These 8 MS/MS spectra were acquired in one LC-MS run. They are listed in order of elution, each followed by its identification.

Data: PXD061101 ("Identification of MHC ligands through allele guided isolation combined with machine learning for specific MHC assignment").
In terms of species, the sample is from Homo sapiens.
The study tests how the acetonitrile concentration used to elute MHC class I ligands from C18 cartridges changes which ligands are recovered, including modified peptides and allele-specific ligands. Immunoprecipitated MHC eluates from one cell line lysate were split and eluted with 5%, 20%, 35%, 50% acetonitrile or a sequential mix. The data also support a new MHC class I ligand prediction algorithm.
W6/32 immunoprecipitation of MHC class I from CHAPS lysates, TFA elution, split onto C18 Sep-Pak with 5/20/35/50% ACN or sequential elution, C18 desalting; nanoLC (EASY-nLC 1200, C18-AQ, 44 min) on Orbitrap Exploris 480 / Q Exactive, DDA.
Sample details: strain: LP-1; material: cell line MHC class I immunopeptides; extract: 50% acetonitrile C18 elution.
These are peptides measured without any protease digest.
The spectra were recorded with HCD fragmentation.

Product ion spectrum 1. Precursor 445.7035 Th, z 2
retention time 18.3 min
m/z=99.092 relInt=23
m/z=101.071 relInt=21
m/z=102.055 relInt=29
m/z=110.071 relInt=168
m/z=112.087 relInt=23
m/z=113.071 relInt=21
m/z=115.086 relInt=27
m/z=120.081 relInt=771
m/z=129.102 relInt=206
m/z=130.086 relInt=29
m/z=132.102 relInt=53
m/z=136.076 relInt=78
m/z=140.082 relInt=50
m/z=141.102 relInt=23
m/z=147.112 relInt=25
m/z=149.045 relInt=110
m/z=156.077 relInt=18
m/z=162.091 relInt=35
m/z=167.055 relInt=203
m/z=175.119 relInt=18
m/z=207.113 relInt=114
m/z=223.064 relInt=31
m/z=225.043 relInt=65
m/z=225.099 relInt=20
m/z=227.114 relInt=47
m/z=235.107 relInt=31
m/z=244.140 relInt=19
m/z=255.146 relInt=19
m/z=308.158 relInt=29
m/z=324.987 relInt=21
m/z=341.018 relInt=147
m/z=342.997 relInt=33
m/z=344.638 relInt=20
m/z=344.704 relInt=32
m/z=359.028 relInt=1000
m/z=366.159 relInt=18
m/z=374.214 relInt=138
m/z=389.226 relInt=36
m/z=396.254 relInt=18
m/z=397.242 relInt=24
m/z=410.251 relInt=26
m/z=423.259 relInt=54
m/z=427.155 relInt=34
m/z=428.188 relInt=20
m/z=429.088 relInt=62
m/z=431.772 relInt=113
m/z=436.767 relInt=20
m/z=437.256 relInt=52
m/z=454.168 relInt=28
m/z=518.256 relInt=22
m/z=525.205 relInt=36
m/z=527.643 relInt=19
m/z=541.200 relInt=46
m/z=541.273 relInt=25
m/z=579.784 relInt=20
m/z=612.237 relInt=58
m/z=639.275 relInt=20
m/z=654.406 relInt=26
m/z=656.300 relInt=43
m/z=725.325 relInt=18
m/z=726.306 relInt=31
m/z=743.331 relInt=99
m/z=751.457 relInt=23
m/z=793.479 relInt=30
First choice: FSDSHNAL
Probability: 95%
Not ruled out: none
PTMs: none
Theoretical neutral mass: 889.3930 Da
Bond coverage: 5 of 7
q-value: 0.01
Observed mass: 889.392 Da
Fragment annotation:
ion	m/z
imm H	110.07
imm F	120.08
y1	132.10
a2	207.11
b2	235.11
b6²⁺	344.64
int SDSH	427.16
int DSHN	454.17
y5	541.27
y6-NH3	639.28
y6	656.30
y7-H2O	725.33
y7-NH3	726.31
y7	743.33

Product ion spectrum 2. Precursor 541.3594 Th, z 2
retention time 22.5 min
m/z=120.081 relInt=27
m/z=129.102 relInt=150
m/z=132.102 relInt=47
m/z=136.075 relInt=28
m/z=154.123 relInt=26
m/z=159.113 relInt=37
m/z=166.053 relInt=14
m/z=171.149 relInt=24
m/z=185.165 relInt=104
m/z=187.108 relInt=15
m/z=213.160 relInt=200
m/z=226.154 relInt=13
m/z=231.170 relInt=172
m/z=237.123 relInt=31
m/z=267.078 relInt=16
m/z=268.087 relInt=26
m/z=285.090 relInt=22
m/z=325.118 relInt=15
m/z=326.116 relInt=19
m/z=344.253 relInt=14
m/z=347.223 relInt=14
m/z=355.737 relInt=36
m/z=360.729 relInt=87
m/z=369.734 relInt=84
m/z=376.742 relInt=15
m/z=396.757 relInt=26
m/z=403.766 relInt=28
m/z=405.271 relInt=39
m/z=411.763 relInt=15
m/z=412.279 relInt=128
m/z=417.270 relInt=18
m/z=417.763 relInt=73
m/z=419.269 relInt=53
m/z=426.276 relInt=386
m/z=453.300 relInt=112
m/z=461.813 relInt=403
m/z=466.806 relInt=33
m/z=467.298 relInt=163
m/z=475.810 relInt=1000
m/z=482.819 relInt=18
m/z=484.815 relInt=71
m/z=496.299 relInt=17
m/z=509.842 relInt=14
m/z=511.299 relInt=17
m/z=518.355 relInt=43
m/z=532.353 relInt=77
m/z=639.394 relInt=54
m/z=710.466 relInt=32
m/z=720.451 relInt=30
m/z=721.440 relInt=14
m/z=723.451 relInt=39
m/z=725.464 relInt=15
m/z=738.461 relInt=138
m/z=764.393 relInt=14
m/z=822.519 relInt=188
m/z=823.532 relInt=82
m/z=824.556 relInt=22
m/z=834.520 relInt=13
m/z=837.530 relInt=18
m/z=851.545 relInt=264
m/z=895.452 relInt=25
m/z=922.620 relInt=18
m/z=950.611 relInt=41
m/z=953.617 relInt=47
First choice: KPREKVLVI
Probability: 99%
Not ruled out: none
PTMs: none
Theoretical neutral mass: 1080.7019 Da
Bond coverage: 7 of 8
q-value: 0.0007
Observed mass: 1080.704 Da
Fragment annotation:
ion	m/z
y1	132.10
y2-H2O	213.16
b2	226.15
y2	231.17
y3	344.25
b6-H2O²⁺	360.73
b6²⁺	369.73
b7-H2O²⁺	417.27
b7-NH3²⁺	417.76
b7²⁺	426.28
b8-H2O²⁺	466.81
b8-NH3²⁺	467.30
b8²⁺	475.81
b4	511.30
parent-H2O²⁺	532.35
b5	639.39
a6	710.47
b6-H2O	720.45
b6-NH3	721.44
int PREKVL	723.45
b6	738.46
b7-NH3	834.52
b7	851.55
a8	922.62
b8	950.61
y8	953.62

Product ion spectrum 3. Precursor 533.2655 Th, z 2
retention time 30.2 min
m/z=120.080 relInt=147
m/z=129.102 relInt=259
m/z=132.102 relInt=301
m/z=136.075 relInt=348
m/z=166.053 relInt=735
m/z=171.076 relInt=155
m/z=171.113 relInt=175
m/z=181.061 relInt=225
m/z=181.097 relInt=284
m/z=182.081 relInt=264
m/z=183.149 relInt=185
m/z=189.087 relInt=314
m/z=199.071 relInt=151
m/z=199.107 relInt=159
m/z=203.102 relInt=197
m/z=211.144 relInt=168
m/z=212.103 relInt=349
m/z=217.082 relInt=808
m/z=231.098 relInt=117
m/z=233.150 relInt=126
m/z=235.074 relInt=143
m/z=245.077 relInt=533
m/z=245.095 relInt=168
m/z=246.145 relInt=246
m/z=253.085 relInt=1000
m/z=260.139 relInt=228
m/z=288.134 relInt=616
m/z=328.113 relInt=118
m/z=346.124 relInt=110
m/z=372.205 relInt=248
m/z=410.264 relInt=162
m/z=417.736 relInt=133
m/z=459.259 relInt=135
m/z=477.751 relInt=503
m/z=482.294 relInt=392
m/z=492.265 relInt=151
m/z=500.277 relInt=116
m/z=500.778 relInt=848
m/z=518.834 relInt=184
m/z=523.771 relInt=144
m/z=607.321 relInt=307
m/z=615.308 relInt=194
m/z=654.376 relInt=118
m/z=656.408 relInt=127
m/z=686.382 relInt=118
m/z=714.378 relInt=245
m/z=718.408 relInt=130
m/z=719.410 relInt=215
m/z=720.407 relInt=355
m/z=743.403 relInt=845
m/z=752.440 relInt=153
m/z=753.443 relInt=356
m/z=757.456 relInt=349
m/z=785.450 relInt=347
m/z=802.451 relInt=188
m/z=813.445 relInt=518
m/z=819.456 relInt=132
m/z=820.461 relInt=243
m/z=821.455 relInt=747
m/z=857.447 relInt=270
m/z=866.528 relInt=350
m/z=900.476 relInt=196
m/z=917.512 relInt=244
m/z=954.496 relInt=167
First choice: DETIRVVSM(+15.99)
Probability: 99%
Not ruled out: none
PTMs: oxidation on M9
Theoretical neutral mass: 1064.5172 Da
Bond coverage: 7 of 8
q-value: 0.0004
Observed mass: 1064.516 Da
Fragment annotation:
ion	m/z
y1	166.05
y2-CH4SO	189.09
a2	217.08
y2-H2O	235.07
b2	245.08
y2	253.09
b3-H2O	328.11
b3	346.12
y5	607.32
b5	615.31
y6-CH4SO	656.41
a6	686.38
b6	714.38
y6	720.41
y7-CH4SO	757.46
a7	785.45
b7	813.45
y7	821.46
b8	900.48

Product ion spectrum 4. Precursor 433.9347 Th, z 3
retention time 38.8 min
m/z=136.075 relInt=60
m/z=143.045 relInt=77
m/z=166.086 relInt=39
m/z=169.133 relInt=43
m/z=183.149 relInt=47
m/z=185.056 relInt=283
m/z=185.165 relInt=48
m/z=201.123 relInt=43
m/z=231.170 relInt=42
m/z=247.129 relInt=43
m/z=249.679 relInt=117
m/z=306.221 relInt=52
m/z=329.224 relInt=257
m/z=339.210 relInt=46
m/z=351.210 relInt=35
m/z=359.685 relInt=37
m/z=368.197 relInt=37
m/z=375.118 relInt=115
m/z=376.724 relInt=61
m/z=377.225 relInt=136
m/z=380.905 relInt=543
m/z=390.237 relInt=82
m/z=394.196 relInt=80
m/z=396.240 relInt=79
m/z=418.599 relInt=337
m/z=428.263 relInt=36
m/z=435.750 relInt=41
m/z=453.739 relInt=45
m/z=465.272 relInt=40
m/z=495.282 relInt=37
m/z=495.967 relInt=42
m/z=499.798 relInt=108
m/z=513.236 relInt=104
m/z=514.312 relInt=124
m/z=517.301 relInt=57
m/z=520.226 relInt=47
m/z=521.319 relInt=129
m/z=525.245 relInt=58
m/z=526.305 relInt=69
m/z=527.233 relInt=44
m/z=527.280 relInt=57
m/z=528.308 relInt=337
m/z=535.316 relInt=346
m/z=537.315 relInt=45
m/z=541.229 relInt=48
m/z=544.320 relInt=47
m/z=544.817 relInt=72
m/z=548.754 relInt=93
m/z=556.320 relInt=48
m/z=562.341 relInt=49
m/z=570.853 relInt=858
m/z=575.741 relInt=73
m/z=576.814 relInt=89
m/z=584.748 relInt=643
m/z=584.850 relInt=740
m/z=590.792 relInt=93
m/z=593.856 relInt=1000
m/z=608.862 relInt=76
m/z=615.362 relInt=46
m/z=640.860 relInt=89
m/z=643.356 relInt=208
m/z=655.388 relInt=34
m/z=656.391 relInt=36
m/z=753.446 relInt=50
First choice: LPRFEARKAVL
Probability: 99%
Not ruled out: none
PTMs: none
Theoretical neutral mass: 1298.7823 Da
Bond coverage: 7 of 10
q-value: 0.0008
Observed mass: 1298.782 Da
Fragment annotation:
ion	m/z
a2	183.15
y2	231.17
y6²⁺	329.22
y10³⁺	396.24
parent-NH3³⁺	428.26
b7²⁺	435.75
b8²⁺	499.80
b4	514.31
b9²⁺	535.32
b10²⁺	584.85
y10²⁺	593.86
a5	615.36
b5	643.36

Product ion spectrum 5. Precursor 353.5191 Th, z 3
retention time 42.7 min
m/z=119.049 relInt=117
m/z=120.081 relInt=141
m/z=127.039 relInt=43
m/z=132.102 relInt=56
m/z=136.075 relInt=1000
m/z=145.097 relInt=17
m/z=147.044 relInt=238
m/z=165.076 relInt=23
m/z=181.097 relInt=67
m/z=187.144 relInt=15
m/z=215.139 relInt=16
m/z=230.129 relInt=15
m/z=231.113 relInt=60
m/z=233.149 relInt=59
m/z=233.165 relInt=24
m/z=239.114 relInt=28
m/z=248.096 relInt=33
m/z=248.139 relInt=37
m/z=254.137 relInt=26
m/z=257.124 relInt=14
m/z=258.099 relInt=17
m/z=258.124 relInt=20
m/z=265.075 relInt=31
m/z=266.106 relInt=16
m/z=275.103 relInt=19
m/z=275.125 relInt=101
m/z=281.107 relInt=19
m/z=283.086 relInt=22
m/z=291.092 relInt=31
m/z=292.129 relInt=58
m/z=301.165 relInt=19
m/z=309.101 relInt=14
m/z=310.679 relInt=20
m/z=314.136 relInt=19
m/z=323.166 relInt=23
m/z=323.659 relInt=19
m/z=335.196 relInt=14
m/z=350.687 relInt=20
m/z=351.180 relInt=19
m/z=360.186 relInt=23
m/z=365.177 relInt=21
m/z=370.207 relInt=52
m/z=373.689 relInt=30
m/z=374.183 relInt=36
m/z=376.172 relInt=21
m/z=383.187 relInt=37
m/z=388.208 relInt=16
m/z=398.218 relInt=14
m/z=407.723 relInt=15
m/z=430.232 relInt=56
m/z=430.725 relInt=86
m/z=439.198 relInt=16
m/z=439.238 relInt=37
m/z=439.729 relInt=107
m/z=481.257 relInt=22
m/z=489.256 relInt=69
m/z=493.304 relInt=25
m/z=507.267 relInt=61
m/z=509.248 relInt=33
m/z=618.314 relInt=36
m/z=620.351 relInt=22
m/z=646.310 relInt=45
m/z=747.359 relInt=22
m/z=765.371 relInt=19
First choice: YQFLHHTL
Probability: 99%
Not ruled out: none
PTMs: none
Theoretical neutral mass: 1057.5345 Da
Bond coverage: 6 of 7
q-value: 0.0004
Observed mass: 1057.535 Da
Fragment annotation:
ion	m/z
imm F	120.08
y1	132.10
imm Y	136.08
y2-H2O	215.14
y2	233.15
int HT	239.11
y4²⁺	254.14
b2-NH3	275.10
int HH	275.13
b2	292.13
y5²⁺	310.68
y3	370.21
int HHT	376.17
int LHH	388.21
int FLH	398.22
b3	439.20
y7-H2O²⁺	439.24
y7-NH3²⁺	439.73
y4-H2O	489.26
y4	507.27
y5	620.35

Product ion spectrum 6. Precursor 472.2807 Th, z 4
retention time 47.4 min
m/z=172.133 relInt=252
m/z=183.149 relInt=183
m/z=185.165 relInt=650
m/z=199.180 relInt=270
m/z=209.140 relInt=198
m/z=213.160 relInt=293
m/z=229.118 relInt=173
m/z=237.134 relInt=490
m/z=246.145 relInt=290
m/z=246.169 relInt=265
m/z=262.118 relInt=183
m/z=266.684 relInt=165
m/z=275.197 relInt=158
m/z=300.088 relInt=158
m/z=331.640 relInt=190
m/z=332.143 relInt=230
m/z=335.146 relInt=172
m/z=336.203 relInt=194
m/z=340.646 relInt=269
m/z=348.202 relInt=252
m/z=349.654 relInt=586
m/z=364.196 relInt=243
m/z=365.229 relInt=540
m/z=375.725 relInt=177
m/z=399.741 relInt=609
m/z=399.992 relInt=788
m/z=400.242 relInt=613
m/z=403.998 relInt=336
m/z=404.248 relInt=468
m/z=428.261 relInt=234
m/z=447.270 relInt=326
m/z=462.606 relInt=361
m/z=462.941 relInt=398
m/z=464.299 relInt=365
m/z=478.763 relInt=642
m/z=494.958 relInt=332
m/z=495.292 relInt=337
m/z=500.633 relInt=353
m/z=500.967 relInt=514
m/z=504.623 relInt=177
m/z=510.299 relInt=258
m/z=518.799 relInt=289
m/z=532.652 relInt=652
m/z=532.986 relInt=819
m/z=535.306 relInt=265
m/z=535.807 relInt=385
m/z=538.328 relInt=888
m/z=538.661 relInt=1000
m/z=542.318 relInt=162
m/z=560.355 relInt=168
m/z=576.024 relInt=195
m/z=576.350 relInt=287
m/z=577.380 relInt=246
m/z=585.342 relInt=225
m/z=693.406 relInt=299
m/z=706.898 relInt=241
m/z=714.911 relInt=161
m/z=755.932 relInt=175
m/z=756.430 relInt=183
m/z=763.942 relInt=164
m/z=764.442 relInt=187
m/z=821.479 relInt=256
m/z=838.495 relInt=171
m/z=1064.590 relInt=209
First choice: KVHVIFNYKGKNVLIN
Probability: 90%
Not ruled out: none
PTMs: none
Theoretical neutral mass: 1885.0938 Da
Bond coverage: 7 of 15
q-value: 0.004
Observed mass: 1885.094 Da
Fragment annotation:
ion	m/z
y2-NH3	229.12
y2	246.15
b3-NH3	348.20
b3	365.23
b4-NH3	447.27
b4	464.30
b5-NH3	560.36
b5	577.38
b12²⁺	714.91
b13-NH3²⁺	755.93
b13-NH3²⁺ M+1	756.43
b13²⁺	764.44
b7	838.50

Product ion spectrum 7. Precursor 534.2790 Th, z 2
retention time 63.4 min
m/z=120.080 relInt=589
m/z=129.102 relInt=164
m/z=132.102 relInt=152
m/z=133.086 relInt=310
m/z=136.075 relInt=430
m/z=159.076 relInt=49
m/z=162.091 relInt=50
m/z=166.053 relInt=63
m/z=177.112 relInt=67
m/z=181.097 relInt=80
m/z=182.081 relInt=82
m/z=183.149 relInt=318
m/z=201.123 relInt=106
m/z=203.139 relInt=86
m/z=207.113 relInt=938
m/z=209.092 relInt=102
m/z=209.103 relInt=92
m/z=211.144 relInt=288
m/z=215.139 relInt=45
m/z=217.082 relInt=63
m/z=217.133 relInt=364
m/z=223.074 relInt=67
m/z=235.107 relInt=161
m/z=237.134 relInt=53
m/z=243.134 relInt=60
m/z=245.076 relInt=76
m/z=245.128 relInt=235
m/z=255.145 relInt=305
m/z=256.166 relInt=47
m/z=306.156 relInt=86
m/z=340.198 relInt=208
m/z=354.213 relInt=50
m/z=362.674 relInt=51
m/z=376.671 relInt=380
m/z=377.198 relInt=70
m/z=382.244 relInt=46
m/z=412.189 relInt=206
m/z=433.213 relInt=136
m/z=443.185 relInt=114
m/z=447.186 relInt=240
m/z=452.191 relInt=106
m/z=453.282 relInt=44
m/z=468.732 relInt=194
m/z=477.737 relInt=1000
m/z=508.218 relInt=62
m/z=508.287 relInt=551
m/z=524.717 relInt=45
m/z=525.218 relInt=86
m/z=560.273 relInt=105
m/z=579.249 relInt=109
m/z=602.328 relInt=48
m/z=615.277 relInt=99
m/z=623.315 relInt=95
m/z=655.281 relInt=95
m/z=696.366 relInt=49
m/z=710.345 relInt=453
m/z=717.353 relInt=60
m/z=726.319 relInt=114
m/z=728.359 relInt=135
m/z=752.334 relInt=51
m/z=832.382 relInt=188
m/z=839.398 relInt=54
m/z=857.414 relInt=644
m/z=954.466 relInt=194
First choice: LPFSDPAHAL
Probability: 99%
Not ruled out: none
PTMs: none
Theoretical neutral mass: 1066.5447 Da
Bond coverage: 8 of 9
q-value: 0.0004
Observed mass: 1066.543 Da
Fragment annotation:
ion	m/z
imm F	120.08
y1	132.10
a2	183.15
y2	203.14
int FS-CO	207.11
int AH	209.10
b2	211.14
int PF-CO	217.13
int FS	235.11
int PF	245.13
int PAH	306.16
y3	340.20
b8²⁺	433.21
int PFSD	447.19
b9²⁺	468.73
y9²⁺	477.74
y5	508.29
b5	560.27
int PFSDPA	615.28
y6	623.32
y7	710.35
b7	728.36
y8-H2O	839.40
y8	857.41
y9	954.47

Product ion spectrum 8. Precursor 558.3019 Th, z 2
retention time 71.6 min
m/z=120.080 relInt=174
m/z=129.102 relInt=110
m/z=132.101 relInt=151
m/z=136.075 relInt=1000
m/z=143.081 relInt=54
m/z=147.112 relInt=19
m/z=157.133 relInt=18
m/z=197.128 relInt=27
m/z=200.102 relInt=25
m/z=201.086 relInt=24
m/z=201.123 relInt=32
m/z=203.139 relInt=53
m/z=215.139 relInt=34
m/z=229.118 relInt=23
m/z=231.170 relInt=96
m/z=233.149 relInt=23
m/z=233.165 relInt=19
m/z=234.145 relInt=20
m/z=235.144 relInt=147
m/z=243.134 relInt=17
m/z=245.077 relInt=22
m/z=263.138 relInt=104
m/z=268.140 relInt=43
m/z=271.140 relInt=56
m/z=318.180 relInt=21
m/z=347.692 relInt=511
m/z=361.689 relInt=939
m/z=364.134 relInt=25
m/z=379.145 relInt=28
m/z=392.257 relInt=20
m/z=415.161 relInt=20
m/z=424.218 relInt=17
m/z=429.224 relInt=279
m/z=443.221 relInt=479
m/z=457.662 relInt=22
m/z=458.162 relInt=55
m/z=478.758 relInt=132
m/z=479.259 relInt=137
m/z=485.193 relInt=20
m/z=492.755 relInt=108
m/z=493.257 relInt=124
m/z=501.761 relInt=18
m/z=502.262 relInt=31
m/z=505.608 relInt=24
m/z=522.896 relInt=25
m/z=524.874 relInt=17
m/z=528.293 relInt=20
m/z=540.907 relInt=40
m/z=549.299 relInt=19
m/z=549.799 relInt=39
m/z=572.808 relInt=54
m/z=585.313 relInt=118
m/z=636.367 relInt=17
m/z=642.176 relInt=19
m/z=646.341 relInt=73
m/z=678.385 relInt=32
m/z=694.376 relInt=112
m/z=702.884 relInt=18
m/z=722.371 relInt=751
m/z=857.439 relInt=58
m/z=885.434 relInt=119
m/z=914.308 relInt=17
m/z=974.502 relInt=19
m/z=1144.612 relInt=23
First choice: (-17.03)-QRIFGHYVL
Probability: 98%
Not ruled out: none
PTMs: cyclisation to pyroglutamate on the N-terminus
Theoretical neutral mass: 1114.5924 Da
Bond coverage: 6 of 8
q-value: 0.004
Observed mass: 1114.589 Da
Fragment annotation:
ion	m/z
imm F	120.08
y1	132.10
imm Y	136.08
y2	231.17
int YV-CO	235.14
int YV	263.14
b2	268.14
int IFG	318.18
b6²⁺	361.69
b7²⁺	443.22
b8²⁺	492.76
b8²⁺ M+1	493.26
b4	528.29
parent-H2O²⁺	549.30
b5	585.31
a6	694.38
b6	722.37
a7	857.44
b7	885.43